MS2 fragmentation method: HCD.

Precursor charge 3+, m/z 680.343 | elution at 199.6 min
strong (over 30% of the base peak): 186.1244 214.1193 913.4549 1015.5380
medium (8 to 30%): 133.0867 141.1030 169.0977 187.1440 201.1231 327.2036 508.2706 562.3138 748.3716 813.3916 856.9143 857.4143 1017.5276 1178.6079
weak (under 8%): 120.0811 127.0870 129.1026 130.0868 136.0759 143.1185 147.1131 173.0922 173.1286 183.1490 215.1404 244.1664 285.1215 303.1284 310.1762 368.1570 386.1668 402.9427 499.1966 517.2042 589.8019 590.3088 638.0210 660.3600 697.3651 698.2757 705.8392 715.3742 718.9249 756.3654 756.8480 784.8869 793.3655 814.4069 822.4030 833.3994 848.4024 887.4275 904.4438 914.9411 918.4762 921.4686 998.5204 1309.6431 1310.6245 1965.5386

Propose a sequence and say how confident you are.
NVLSGGTTMYPGIADRMQK - 99%

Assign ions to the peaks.
147.1131 y1; 562.3138 y4; 748.3716 y6; 918.4762 y8; 1015.5380 y9; 508.2706 y9 2+; 1178.6079 y10; 589.8019 y10 2+; 1309.6431 y11; 705.8392 y12 2+; 756.3654 y13 2+; 784.8869 y14 2+; 813.3916 y15 2+; 856.9143 y16 2+; 913.4549 y17 2+; 214.1193 b2; 327.2036 b3; 129.1026 y1-H2O; 130.0868 y1-NH3; 998.5204 y9-NH3; 848.4024 y16-NH3 2+; 904.4438 y17-H2O 2+; 310.1762 b3-NH3; 186.1244 a2; 173.1286 int LS-CO; 201.1231 int LS; 303.1284 int SGGT; 136.0759 imm(Y); 590.3088 y10 2+ M+1; 857.4143 y16 2+ M+1

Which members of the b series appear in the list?
b2 and b3.

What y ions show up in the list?
y1, y4, y6, y8, y9, y10, y11, y12, y13, y14, y15, y16 and y17.

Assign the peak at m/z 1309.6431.
The ion y11 accounts for m/z 1309.6431: the last 11 residues (MYPGIADRMQK), charge 1+.

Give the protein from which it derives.
Actin, aortic smooth muscle (ACTA2, P62736), residues 299 to 317 (shared; other genes: 2).